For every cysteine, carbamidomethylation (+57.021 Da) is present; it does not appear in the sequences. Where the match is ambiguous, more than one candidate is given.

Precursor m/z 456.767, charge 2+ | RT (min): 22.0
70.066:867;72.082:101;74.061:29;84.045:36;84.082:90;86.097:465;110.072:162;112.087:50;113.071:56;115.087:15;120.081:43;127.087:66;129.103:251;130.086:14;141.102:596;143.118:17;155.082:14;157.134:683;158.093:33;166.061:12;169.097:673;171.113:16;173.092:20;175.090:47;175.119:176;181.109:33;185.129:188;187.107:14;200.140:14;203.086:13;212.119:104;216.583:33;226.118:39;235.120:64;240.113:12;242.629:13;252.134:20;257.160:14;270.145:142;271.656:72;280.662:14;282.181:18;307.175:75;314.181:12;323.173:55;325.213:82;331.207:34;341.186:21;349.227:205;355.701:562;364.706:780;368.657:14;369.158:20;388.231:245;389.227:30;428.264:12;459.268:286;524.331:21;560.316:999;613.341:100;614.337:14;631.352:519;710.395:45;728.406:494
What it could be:
#1 ALPATAGGVR	near certain
Modified residues: none
Elemental formula: C39H69N13O12
Monoisotopic mass: 911.5189 Da
Explained intensity: 84%
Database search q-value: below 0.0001
Taxon: Frankia alni
Measured neutral mass: 911.519 Da
Residues the ladder does not order: A1-L2, G8-V9
Fragment ions: 175.119 y1, 331.207 y3, 388.231 y4, 459.268 y5, 560.316 y6, 280.662 y6²⁺, 631.352 y7, 728.406 y8, 364.706 y8²⁺, 185.129 b2, 282.181 b3, 158.093 y1-NH3, 257.160 y2-NH3, 314.181 y3-NH3, 271.656 y6-H2O²⁺, 613.341 y7-H2O, 307.175 y7-H2O²⁺, 710.395 y8-H2O, 355.701 y8-H2O²⁺, 157.134 a2, 141.102 int PA-CO, 155.082 int AT-H2O, 169.097 int PA, 173.092 int AT, 252.134 int PAT-H2O, 270.145 int PAT, 70.066 imm. P, 72.082 imm. V, 74.061 imm. T, 86.097 imm. L/I, 112.087 imm. R-NH3

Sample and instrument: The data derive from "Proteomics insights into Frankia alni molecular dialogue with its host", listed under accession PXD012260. In terms of species, the sample is from Frankia alni ACN14a. Sample details: strain: ACN14a. The digest was prepared with trypsin. Mass spectrometer used: Q Exactive.